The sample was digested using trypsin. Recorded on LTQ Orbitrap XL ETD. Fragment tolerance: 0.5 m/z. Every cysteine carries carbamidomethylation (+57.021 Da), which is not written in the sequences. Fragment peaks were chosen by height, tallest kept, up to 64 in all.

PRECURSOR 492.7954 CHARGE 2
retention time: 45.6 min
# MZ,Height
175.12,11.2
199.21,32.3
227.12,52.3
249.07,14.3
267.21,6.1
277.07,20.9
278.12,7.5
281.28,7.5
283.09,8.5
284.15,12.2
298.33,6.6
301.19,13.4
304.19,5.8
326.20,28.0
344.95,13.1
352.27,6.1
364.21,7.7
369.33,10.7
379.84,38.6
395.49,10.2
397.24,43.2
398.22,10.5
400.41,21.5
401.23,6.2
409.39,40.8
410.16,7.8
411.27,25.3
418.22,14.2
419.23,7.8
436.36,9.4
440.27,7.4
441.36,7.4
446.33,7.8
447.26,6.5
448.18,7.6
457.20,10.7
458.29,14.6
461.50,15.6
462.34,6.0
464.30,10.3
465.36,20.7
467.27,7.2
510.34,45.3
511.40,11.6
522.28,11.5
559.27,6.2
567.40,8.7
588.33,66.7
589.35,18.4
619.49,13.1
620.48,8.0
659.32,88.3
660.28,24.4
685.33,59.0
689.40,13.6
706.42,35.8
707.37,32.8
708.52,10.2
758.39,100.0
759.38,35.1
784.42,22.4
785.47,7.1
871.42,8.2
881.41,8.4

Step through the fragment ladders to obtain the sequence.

Precursor at m/z 492.7954 and 2+, hence neutral mass 983.576 Da.

y series, C-terminal residue first, counted from water plus a proton (19.018):
y1 175.12: +156.10 = R
y2 304.19: +129.07 = E
y3 418.22: +114.03 = N
y5 588.33: +170.11 = a gap, perhaps A + V, or G + L/I
y6 659.32: +70.99 = A
y7 758.39: +99.07 = V
y8 871.42: +113.03 = L/I
From the final y ion to the whole peptide (MH+): 113.16 = L/I

b-ion ladder, read starting at the N-terminus, from a single proton (1.007):
b2 227.12: +226.11 = a gap, perhaps E + P, or L/I + L/I
b3 326.20: +99.08 = V
b4 397.24: +71.04 = A
b5 510.34: +113.10 = L/I
b6 567.40: +57.06 = G
Going from the last b ion to the whole peptide (MH+ minus water): 399.17 = a stretch that the mass alone does not identify

Peptide matched to the spectrum: LLVALGNER, computed mass 983.576 Da. Note that the steps do not separate L from I.

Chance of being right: 0.99
Ion assignments: y1 at 175.12; a2 at 199.21; b2 at 227.12; a3 at 298.33; y2 at 304.19; b3 at 326.20; y7++ at 379.84; b4 at 397.24; b4 13C at 398.22; y3 at 418.22; y8++ at 436.36; y4-H2O at 457.20; b5 at 510.34; b5 13C at 511.40; b6 at 567.40; y5 at 588.33; y5 13C at 589.35; y6 at 659.32; y6 13C at 660.28; y7 at 758.39; y7 13C at 759.38; y8 at 871.42